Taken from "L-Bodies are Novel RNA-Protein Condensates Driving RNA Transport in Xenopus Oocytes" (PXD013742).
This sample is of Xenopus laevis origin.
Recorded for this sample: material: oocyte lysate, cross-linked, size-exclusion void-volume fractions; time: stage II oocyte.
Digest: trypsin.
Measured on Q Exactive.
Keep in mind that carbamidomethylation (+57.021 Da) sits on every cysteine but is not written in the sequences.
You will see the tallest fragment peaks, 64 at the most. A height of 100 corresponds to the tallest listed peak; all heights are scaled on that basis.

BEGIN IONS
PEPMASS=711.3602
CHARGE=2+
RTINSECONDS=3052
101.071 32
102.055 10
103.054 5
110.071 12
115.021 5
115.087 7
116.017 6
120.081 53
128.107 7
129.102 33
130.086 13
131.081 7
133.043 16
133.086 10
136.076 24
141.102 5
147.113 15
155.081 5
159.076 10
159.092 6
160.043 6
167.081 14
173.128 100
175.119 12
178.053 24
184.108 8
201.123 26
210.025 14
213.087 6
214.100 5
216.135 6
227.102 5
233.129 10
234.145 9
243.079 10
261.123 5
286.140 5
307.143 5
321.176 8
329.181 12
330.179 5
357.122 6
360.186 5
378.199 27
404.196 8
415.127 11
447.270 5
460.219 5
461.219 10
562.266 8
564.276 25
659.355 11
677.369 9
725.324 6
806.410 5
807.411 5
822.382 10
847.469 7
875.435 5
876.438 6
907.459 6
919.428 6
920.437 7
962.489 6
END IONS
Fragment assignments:
101.071  immonium Q
129.102  y1-H2O
130.086  y1-NH3
147.113  y1
159.092  immonium W
173.128  a2
201.123  b2
216.135  y2-H2O
234.145  y2
286.140  int. DGL
321.176  y3
329.181  b3
330.179  y6-H2O^2
360.186  y4-H2O
378.199  y4
460.219  b4
564.276  y5
659.355  y6-H2O
677.369  y6
847.469  y8
962.489  y9
What it could be:
* SIQMDGLLWGSSK [confident, 99%]
Modifications: none; Chemical formula: C62H100N16O20S; Mass error: +2.7 ppm; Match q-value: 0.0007; Precursor neutral mass: 1420.706 Da; Residues the ladder does not order: S1-I2, G6-L7